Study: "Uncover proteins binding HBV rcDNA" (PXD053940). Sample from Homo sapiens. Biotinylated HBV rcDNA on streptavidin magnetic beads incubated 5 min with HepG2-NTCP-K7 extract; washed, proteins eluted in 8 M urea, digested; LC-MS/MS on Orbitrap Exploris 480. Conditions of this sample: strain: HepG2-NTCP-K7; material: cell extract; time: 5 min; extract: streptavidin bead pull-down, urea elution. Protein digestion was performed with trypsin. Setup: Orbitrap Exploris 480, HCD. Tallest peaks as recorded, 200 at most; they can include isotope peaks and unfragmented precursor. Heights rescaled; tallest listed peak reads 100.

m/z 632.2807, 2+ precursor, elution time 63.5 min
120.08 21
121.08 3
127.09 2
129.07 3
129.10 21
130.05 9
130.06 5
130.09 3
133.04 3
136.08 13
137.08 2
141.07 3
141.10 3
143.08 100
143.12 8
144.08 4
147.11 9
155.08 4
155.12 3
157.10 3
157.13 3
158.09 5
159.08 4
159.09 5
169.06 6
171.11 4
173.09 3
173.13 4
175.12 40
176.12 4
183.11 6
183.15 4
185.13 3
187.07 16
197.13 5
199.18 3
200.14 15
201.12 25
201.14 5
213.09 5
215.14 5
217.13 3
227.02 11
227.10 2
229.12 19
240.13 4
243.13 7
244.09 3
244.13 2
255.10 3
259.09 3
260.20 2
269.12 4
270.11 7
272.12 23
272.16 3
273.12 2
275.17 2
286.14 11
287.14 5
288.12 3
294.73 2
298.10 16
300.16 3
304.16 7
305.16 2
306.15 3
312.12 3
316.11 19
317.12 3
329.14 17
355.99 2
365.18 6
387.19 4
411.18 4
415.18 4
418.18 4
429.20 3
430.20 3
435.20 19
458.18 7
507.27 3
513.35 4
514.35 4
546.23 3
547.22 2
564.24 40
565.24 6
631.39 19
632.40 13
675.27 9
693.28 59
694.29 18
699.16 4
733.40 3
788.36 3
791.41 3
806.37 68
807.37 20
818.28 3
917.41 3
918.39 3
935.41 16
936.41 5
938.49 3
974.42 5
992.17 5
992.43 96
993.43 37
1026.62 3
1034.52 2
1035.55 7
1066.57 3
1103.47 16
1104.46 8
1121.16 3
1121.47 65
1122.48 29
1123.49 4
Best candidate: [Carbamyl]-VEGELEEMER [strong]
PTMs: carbamylation on the N-terminus | Chemical formula: C50H82N14O22S | Calculated mass: 1262.5449 Da | Precursor error: +1.6 ppm | Bonds covered: 9 of 9 | Protein's organism: Homo sapiens | Precursor neutral mass: 1262.547 Da | Residues the ladder does not order: none
Identified fragments:
b(1) 143.08
y(8) 992.43
y(6) 806.37
y(9) 1121.47
y(5) 693.28
y(4) 564.24
y(1) 175.12
y(8) 13C 993.43
y(9) 13C 1122.48
b(2) 272.12
y(6) 13C 807.37
internal EGE 316.11
y(3) 435.20
y(5) 13C 694.29
b(3) 329.14
y(7) 935.41
internal EGE-H2O 298.10
y(9)-H2O 1103.47
internal EG 187.07
y(5)-H2O 675.27
y(9)-H2O 13C 1104.46
b(4) 458.18
y(2) 304.16
internal EL 243.13
internal EG-H2O 169.06
y(4) 13C 565.24
y(2)-NH3 287.14
internal EL-CO 215.14
y(8)-H2O 974.42
y(1)-NH3 158.09
y(1) 13C 176.12
y(9) 13C2 1123.49
y(3)-NH3 418.18
b(1) 13C 144.08
internal EG-CO 159.08
y(6)-H2O 788.36
a(4) 430.20
internal EGEL 429.20
y(4)-H2O 546.23
y(7)-H2O 917.41
internal GEL 300.16
y(7)-NH3 918.39
internal EE 259.09
internal EGE 13C 317.12
a(2) 244.13
y(2) 13C 305.16
b(2) 13C 273.12